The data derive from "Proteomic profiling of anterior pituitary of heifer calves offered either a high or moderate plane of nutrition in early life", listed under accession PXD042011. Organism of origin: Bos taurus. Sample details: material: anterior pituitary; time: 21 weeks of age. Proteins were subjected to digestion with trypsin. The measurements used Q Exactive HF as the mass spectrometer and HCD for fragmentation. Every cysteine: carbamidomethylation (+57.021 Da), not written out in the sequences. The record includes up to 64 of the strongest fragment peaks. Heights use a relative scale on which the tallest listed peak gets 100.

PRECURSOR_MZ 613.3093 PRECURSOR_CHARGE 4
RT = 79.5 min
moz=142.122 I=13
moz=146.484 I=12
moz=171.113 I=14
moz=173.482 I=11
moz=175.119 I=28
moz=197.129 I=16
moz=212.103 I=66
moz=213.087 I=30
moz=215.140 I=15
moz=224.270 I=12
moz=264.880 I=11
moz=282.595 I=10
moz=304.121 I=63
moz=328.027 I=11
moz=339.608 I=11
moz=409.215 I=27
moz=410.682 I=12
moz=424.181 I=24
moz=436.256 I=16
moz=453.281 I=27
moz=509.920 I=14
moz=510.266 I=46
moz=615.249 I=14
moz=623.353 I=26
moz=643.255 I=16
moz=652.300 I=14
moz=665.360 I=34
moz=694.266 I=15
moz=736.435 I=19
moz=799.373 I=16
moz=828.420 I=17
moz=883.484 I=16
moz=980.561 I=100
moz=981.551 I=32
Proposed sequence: KIPNPDYFEDNHPFLLTSFR, 90%
Modified residues: none
Chemical formula: C115H164N28O32
Calculated monoisotopic mass: 2449.2066 Da
Bond coverage: 9 of 19
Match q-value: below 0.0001
Neutral mass: 2449.208 Da
Residues the ladder does not order: K1-N4, P5-D6, F8-H12, P13-F14, S18-F19
Peak identities:
| m/z | ion |
|---|---|
| 175.12 | y1 |
| 409.22 | y3 |
| 510.27 | y4 |
| 623.35 | y5 |
| 736.44 | y6 |
| 980.56 | y8 |
| 453.28 | b4 |
| 665.36 | b6 |
| 828.42 | b7 |
| 436.26 | b4-17 |
| 197.13 | internal LT-18 |
| 212.10 | internal PN |
| 213.09 | internal PD |
| 215.14 | internal LT |
| 424.18 | internal PNPD |